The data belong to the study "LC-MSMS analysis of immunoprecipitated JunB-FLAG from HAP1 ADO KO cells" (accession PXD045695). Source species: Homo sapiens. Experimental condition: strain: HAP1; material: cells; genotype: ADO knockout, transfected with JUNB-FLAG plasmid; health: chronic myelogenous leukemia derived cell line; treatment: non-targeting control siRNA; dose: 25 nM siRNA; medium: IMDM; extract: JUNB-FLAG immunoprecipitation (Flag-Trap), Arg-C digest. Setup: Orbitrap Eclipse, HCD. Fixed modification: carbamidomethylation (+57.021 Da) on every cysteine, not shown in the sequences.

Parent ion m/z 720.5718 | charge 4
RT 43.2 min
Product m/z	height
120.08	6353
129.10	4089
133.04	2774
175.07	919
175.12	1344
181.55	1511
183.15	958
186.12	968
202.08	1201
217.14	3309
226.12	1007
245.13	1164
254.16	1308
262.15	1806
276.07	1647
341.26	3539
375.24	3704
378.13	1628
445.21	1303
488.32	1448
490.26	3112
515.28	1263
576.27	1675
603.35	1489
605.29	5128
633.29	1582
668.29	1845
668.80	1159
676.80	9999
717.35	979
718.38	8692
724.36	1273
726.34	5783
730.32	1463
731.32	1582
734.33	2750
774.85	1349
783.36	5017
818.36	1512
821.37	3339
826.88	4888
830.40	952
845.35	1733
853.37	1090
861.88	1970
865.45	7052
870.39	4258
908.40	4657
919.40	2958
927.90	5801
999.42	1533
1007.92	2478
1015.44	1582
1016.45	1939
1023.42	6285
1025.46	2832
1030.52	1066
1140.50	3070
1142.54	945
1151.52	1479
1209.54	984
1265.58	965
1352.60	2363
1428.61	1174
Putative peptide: KLVFDDFCDSSNVSNKDSSEDDISR - 99%
PTMs: only the fixed ones | Chemical formula: C118H183N33O49S | Monoisotopic mass: 2878.2563 Da | Precursor mass error: +0.6 ppm | Backbone bonds with an ion: 22 of 24 | Source protein: ORC ubiquitin ligase 1 (OBI1, Q5W0B1) | Position in protein: 425-449 | Species: Homo sapiens | Measured neutral mass: 2878.258 Da
Explained peaks:
120.08,imm(F)
133.04,imm(C(cam))
175.07,int. SS
175.12,y1
202.08,int. SN
262.15,y2
276.07,int. CD
341.26,b3
375.24,y3
378.13,int. FDD
445.21,int. SNKD
488.32,b4
490.26,y4
576.27,y10++
603.35,b5
605.29,y5
633.29,y11++
668.29,y12-NH3++
676.80,y12++
718.38,b6
726.34,y13++
734.33,y6
774.85,y14-NH3++
783.36,y14++
818.36,y15-NH3++
821.37,y7
826.88,y15++
861.88,y16-NH3++
865.45,b7
870.39,y16++
908.40,y8
919.40,y17-NH3++
927.90,y17++
1007.92,y18++
1023.42,y9
1140.50,b9
1151.52,y10
1265.58,y11
1352.60,y12
1428.61,b12